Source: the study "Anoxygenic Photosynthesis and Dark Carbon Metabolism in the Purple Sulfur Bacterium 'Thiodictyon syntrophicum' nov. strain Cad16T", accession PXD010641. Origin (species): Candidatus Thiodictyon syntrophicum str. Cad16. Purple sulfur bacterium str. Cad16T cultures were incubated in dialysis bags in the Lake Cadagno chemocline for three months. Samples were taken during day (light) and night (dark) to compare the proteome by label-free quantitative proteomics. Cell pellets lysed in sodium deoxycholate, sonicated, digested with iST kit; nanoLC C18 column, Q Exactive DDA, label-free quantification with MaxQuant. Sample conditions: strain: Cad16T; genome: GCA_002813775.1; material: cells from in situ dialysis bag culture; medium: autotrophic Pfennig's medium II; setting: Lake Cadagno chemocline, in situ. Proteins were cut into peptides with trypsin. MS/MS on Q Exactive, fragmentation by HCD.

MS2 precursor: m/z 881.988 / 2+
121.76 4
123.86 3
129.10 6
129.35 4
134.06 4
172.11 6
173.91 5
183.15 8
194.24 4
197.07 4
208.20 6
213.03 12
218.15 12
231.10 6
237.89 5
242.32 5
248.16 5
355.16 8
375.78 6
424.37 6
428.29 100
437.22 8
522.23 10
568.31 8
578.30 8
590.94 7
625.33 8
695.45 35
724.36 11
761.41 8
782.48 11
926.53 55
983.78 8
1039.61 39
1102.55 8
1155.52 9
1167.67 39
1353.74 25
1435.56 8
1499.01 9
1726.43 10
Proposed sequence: LAGPAGEGAIGSSPGLPLAK
How sure: 90%
Mods: none; Theoretical neutral mass: 1761.9625 Da; From protein: Branched chain amino acid ABC transporter substrate-binding protein (THSYN_19440, A0A2K8UBE9); Position in protein: 262-281; Organism: Candidatus Thiodictyon; Measured neutral mass: 1761.961 Da
Explained peaks: 129.10 = y1-H2O | 218.15 = y2 | 355.16 = PAGE internal | 428.29 = y4 | 578.30 = b7-H2O | 695.45 = y7 | 724.36 = b9 | 761.41 = y17^2 | 782.48 = y8 | 926.53 = y10 | 1039.61 = y11 | 1167.67 = y13 | 1353.74 = y15